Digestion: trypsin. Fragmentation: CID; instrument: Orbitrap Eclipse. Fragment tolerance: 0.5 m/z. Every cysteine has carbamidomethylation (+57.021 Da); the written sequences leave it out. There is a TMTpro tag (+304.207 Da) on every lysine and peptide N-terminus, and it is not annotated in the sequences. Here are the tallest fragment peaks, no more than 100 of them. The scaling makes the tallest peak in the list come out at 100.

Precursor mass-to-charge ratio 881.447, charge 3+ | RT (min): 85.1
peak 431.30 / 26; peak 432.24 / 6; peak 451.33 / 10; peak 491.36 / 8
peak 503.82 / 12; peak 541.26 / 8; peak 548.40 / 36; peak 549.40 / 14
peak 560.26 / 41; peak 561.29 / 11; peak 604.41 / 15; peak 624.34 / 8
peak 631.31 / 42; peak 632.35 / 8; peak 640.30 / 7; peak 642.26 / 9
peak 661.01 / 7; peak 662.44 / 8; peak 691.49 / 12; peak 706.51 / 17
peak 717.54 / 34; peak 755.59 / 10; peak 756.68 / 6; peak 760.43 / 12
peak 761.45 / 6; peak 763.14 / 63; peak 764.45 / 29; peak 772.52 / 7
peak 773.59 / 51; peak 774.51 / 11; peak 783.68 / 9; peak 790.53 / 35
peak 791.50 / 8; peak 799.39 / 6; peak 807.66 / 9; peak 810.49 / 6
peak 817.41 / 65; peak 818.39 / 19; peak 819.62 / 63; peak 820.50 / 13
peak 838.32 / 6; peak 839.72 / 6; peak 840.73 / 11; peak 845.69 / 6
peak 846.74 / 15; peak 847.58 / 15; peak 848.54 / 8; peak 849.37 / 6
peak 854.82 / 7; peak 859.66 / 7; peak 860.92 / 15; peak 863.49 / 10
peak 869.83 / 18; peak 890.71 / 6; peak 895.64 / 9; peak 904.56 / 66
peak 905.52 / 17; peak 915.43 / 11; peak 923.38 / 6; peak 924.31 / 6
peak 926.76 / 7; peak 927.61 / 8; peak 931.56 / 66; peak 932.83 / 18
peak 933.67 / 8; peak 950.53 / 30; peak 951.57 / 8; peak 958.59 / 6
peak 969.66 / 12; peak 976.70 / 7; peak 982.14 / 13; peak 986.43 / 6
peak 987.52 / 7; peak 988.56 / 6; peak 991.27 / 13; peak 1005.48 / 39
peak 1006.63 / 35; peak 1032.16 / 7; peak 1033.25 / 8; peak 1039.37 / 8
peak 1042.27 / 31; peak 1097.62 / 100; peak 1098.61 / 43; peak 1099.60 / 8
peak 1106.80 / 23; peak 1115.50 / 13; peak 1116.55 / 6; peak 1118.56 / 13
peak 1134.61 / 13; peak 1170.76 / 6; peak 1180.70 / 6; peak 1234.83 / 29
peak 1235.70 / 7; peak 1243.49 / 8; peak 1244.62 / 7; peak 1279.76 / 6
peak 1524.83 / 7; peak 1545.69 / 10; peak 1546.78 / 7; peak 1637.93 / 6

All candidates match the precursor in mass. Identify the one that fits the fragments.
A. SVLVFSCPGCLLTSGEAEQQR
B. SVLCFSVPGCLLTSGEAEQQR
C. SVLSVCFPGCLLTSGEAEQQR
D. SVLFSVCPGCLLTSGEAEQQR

Choice C (SVLSVCFPGCLLTSGEAEQQR). Compare the matched b and y ions: 15 for A, 16 for B, 21 for C and 16 for D.

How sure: confident
Fragment matches:
y3 431.30
y3 isotope 432.24
b2 491.36
y4 560.26
y4 isotope 561.29
b3 604.41
y5 631.31
y5 isotope 632.35
b4 691.49
b10++ 706.51
y6 760.43
y6 isotope 761.45
b11++ 763.14
y14-H2O++ 764.45
b5-H2O 772.52
y14++ 773.59
b5 790.53
b5 isotope 791.50
y7-H2O 799.39
b12-H2O++ 810.49
y7 817.41
y7 isotope 818.39
b12++ 819.62
y8 or b14-H2O++ 904.56
b6 950.53
b6 isotope 951.57
y17++ 976.70
y9-H2O 987.52
y9 1005.48
b17-H2O++ 1033.25
b17++ 1042.27
b7 1097.62
b7 isotope 1098.61
b18++ 1106.80
y10 1118.56
b19++ 1170.76
b20++ 1234.83
b11 1524.83
y14 1545.69
y14 isotope 1546.78
b12 1637.93